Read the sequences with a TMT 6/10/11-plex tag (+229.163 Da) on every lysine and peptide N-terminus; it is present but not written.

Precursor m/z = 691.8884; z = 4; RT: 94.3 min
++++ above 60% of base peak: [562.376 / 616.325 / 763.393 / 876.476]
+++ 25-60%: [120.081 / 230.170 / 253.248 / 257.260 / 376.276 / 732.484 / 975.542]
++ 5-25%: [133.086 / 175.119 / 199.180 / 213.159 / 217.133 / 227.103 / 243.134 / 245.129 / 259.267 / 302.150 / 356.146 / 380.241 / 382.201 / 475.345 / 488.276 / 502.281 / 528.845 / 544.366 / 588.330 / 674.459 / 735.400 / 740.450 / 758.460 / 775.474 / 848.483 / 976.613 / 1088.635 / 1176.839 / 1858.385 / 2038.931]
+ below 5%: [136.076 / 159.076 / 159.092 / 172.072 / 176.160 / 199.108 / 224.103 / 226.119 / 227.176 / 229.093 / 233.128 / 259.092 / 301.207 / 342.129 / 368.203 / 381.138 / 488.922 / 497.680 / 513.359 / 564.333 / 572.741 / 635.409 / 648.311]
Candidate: ASNNFLVILEETGGNPFGISVK [0.99]
Molecular formula: C120[13C]8H204N28[15N]2O37
Intensity explained: 69%
Bonds covered: 11 of 21
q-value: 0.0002
Source protein: Beta-galactosidase (KIW84_071897, A0A9D4VLY0)
Residues: 741-762
Taxon: Pisum sativum
Observed mass: 2763.524 Da
Interpreted peaks:
b6	876.476
b4	616.325
b5	763.393
y3	562.376
y1	376.276
Imm-F	120.081
intact tag	230.170
y5	732.484
b7	975.542
y2	475.345
int PF-CO	217.133
a5	735.400
b3	502.281
int PFG	302.150
a4	588.330
int PF	245.129
a6	848.483
b8	1088.635
int LV	213.159
y3-H2O	544.366
int LE	243.134
int IL-CO	199.180
b1	301.207
int TG	159.076
int EE	259.092
int IL	227.176
int GN	172.072
int NN	229.093

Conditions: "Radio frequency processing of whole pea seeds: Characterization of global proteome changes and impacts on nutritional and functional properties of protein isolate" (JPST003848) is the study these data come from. Sample source (organism): Lathyrus oleraceus subsp. oleraceus. Recorded for this sample: material: seed protein isolate. The proteins were cleaved with trypsin. These spectra were measured on Q Exactive.